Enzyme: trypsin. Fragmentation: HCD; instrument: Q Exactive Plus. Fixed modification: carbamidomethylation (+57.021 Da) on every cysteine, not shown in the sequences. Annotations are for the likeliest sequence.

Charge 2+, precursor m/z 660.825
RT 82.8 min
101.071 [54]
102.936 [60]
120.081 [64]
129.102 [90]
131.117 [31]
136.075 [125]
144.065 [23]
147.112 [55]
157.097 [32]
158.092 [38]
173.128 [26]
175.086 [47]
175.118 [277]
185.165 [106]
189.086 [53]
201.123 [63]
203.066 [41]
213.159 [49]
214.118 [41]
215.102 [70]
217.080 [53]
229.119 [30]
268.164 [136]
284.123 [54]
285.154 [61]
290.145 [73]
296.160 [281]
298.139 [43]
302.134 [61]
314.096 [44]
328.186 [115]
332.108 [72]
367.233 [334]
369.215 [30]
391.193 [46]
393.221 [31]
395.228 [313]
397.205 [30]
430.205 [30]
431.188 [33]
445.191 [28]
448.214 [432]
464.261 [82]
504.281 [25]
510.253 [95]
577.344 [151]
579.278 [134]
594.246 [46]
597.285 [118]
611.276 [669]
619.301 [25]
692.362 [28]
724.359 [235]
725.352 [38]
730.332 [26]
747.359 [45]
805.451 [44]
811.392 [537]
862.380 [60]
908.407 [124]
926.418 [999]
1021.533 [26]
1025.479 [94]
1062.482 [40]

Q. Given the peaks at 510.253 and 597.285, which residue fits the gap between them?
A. Gap of 87.032 observed, consistent with residue mass 87.032 for serine (S).

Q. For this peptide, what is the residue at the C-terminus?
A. Arginine, R.

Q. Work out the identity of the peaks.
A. {"y8": 926.418, "y5": 611.276, "y7": 811.392, "y4": 448.214, "a4": 367.233, "b4": 395.228, "b3": 296.160, "y1": 175.118, "y6": 724.359, "a3": 268.164, "b6-H2O": 579.278, "imm Y": 136.075, "y8-H2O": 908.407, "b6": 597.285, "internal LVD": 328.186, "internal LV-CO": 185.165, "b5": 510.253, "y9": 1025.479, "y2": 290.145, "internal VD": 215.102, "internal SL": 201.123, "internal VDS": 302.134, "internal VDS-H2O": 284.123, "imm Q": 101.071, "internal TD-CO": 189.086, "internal TD": 217.080, "internal LV": 213.159, "y5-NH3": 594.246, "y3": 391.193, "internal DS": 203.066, "y1-NH3": 158.092, "y4-NH3": 431.188, "y4-H2O": 430.205, "b7-H2O": 692.362, "internal SL-CO": 173.128}

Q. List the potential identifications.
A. [-17.0265]-QALVDSLYGTDR
Reliability: confident
Alternative assignments: none